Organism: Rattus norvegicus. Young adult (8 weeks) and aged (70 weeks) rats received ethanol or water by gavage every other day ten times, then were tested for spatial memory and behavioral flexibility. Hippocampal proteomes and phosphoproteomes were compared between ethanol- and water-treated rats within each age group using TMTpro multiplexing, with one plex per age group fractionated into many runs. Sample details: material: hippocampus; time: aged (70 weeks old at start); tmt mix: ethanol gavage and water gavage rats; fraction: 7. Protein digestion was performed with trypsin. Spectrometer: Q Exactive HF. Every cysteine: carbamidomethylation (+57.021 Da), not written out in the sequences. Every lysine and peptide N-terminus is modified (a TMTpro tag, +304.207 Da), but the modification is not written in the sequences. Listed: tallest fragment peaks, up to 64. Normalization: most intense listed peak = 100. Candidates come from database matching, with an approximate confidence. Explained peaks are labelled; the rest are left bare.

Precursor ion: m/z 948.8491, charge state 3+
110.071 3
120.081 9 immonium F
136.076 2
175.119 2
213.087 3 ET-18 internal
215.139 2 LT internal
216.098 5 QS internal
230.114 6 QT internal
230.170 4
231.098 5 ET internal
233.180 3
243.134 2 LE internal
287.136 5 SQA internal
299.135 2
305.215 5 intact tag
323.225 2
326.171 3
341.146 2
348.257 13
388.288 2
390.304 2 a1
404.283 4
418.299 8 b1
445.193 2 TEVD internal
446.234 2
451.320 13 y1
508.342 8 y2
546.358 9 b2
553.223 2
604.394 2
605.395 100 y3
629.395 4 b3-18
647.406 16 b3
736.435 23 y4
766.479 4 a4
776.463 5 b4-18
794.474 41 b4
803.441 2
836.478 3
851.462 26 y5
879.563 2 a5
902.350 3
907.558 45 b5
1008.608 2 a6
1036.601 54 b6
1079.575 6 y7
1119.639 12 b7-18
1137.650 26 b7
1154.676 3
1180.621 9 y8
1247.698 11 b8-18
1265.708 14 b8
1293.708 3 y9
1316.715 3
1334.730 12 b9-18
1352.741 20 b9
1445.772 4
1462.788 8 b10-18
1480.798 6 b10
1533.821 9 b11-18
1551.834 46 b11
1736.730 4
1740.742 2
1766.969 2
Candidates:
* LQTFLETQSQALTEVDMPGK [99%]
Elemental formula: C113[13C]14H208N26[15N]4O40S; Theoretical neutral mass: 2843.5236 Da; Precursor error: +0.7 ppm; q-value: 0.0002; Observed mass: 2843.525 Da; Residues the ladder does not order: E14-V15